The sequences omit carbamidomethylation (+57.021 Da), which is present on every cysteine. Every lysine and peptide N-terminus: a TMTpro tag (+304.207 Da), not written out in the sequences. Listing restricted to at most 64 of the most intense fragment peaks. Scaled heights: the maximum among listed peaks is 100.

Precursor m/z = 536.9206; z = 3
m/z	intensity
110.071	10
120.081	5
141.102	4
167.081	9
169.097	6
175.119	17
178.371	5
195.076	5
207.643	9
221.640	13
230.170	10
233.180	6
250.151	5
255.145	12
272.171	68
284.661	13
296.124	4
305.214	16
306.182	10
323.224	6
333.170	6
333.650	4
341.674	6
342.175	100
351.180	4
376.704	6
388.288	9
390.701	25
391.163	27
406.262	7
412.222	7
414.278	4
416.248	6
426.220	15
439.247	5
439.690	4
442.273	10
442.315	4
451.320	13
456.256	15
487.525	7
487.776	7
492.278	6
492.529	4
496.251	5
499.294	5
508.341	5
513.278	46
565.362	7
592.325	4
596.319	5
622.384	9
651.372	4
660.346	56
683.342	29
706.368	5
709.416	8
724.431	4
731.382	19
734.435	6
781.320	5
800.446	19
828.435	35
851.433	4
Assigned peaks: 175.119 = y1 +R, 272.171 = y2 +P, 456.256 = y4 +PS, 513.278 = y5 +G, 660.346 = y6 +F, 731.382 = y7 +A, 828.435 = y8 +P, 442.273 = b1 +H, 221.640 = b1(2+), 499.294 = b2 +G, 250.151 = b2(2+), 333.650 = b3(2+) +S[Phospho], 781.320 = b4 +D, 391.163 = b4(2+), 439.690 = b5(2+) +P, 255.145 = y2-NH3, 342.175 = y3-NH3, 496.251 = y5-NH3, 284.661 = b3-H3PO4(2+), 683.342 = b4-H3PO4, 390.701 = b5-H3PO4(2+), 851.433 = b6-H3PO4, 426.220 = b6-H3PO4(2+), 414.278 = a1, 141.102 = internal-PA-CO, 169.097 = internal-PA, 110.071 = immonium H, 120.081 = immonium F, 305.214 = intact tag
Candidate: HGS[Phospho]DPAFGPSPR
Match probability: 0.99
Modified residues: phosphorylation on S3; Theoretical neutral mass: 1607.7418 Da; Bond coverage: 10 of 11; Organism: Mus musculus; Neutral mass: 1607.740 Da

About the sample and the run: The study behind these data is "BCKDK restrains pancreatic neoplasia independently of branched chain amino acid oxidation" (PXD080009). The sample derives from Mus musculus. Experimental condition: material: pancreas tissue; extract: phosphopeptide enrichment (Fe-NTA). Protease: trypsin. Fragmentation was carried out by HCD, with Orbitrap Fusion Lumos as the instrument.